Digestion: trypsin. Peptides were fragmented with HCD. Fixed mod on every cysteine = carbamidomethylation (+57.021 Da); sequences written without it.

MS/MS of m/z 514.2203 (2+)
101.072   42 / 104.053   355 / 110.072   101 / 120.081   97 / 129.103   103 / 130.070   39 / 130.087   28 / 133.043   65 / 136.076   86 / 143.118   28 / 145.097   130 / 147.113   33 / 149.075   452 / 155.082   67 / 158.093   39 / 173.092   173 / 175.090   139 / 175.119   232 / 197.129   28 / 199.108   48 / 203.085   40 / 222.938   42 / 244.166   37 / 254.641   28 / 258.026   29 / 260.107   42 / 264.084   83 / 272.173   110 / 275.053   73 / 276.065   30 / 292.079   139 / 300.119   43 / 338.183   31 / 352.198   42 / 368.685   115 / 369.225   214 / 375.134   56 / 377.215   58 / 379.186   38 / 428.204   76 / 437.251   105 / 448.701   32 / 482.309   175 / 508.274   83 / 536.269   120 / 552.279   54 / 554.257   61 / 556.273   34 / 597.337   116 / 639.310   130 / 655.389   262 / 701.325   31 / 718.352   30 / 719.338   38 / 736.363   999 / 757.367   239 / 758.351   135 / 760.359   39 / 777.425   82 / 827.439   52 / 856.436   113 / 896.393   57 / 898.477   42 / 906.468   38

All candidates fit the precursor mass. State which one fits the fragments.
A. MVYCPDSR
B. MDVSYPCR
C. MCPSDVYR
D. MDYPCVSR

Answer: C (MCPSDVYR). Matching b and y ions: 3 for A, 3 for B, 10 for C and 3 for D.

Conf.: high
Fragment ions: M immonium (104.053), C(cam) immonium (133.043), Y immonium (136.076), y1-NH3 (158.093), y1 (175.119), a2 (264.084), b2 (292.079), internal PSD (300.119), y2 (338.183), y6++ (368.685), y3 (437.251), y7++ (448.701), y4 (552.279), y5 (639.310), y6-H2O (718.352), y6-NH3 (719.338), y6 (736.363), y7 (896.393)